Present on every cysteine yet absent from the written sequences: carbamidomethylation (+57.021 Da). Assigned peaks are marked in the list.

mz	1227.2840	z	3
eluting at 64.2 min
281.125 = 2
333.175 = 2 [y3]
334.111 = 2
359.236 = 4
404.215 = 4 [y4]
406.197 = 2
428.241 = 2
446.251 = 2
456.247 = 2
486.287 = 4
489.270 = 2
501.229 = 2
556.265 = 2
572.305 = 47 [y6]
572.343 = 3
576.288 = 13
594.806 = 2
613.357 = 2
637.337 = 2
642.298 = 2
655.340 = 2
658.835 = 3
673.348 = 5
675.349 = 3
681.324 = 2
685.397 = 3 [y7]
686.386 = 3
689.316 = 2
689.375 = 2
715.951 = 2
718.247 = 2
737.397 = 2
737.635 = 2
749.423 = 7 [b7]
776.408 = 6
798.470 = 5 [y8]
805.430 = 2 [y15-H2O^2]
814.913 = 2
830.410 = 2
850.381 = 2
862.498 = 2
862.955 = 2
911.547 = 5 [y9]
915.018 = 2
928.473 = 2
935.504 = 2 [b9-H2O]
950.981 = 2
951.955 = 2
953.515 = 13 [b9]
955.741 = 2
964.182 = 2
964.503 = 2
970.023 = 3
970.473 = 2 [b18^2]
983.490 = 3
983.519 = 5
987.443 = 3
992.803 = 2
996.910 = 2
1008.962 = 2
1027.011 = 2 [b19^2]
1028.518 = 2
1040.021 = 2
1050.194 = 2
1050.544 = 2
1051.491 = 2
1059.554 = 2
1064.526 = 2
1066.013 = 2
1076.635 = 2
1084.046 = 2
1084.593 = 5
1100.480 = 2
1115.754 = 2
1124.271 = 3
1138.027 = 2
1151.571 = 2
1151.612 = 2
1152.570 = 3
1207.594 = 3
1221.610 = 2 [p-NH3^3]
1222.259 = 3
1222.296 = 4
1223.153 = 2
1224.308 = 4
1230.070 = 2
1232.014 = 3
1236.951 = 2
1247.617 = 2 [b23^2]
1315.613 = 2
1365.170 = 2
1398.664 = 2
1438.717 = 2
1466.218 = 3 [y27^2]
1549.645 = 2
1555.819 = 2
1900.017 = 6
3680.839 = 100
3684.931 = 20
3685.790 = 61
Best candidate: LQHGTIVGFPNSQPYEGNILEAQCDILIPAAGEK
Confidence: high, 90%
Chemical formula: C163H255N43O52S
Precursor error: -1.4 ppm
Explained intensity: 21%
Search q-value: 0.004
Residues whose order the peaks leave open: L1-V7, G8-F9, P10-N18, L20-Q23, C24-D25, P29-A30, G32-K34

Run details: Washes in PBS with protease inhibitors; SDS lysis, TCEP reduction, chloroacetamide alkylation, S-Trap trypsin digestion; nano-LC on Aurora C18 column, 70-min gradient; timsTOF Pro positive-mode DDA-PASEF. Recorded for this sample: extract: PBS wash with protease inhibitors. Enzymatic digestion was performed using trypsin. Instrument: timsTOF Pro.